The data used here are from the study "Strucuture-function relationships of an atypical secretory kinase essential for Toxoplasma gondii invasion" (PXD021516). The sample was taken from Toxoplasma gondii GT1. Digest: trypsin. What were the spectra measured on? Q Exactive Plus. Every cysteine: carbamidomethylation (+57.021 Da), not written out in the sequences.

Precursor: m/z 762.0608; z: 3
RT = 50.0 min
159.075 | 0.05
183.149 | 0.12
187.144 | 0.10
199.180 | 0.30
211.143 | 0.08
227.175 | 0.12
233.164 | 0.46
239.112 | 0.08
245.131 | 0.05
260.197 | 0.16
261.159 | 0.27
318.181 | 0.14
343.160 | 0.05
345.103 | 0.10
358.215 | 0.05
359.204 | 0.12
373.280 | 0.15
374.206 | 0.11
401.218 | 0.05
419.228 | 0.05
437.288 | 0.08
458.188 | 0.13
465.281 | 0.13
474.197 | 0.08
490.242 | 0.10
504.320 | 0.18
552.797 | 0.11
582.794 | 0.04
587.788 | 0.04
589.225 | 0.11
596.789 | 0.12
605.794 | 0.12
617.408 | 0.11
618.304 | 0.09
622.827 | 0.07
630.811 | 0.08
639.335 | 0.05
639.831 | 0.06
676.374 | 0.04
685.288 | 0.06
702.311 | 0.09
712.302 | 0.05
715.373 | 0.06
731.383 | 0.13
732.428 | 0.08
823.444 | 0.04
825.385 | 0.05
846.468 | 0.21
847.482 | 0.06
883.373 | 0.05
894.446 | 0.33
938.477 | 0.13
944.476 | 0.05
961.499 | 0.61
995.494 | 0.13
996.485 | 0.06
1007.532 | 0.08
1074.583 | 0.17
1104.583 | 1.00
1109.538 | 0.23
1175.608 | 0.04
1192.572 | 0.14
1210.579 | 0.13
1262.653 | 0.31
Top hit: IITHPNFNGNTLDNDIMLIK via the M+1 peak, 90%
PTMs: none; Molecular formula: C101H163N27O31S; Monoisotopic mass: 2282.1729 Da; Matched intensity: 38%; Observed mass: 2283.161 Da (M+1 peak)
Fragment annotation: y2 260.197; y3 373.280; y3^2 187.144; y4 504.320; y5 617.408; y6 732.428; y7 846.468; y8 961.499; y9 1074.583; b2 227.175; b4 465.281; b6 676.374; b7 823.444; y8-17 944.476; b11-17 1192.572; b11-17^2 596.789; b15-17^2 825.385; a2 199.180; a4 437.288; internal LDN 343.160; internal DND 345.103; internal IML 358.215; internal LDND 458.188; internal NDIM 474.197